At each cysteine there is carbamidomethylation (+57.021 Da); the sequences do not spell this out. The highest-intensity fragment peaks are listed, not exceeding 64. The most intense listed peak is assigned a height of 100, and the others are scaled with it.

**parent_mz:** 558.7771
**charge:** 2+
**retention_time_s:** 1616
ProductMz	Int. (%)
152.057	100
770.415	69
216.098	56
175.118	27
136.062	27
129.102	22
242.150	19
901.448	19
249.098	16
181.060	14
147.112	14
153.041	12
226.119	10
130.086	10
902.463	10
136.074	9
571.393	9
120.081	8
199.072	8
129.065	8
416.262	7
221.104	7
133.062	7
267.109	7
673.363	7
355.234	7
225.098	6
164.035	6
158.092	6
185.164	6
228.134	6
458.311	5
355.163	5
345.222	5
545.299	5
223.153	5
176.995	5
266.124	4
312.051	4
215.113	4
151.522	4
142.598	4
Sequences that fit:
* SQMPQEQLR (prob. 99%)
Chemical formula: C45H77N15O16S; Intensity explained: 36%; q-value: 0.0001; Protein's organism: Proteus mirabilis
Fragment ions: 158.092 (y1-NH3), 175.118 (y1), 199.072 (b2-NH3), 216.098 (b2), 355.163 (int PQE), 416.262 (y3), 545.299 (y4), 673.363 (y5), 770.415 (y6), 901.448 (y7)

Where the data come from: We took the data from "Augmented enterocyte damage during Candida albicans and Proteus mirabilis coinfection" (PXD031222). The study's record names Candida albicans and Proteus mirabilis HI4320. The study asks why coinfection of enterocytes with Candida albicans and Proteus mirabilis causes more host cell damage than either microbe alone. For proteomics, P. mirabilis was grown in plain cell culture medium (KBM) or in Candida-conditioned KBM (CCM) for 5 h. Bacterial pellets (proteome) and supernatants (secretome) were analysed to compare hemolysin HpmA abundance. The sample was digested using trypsin. Instrument = Q Exactive HF.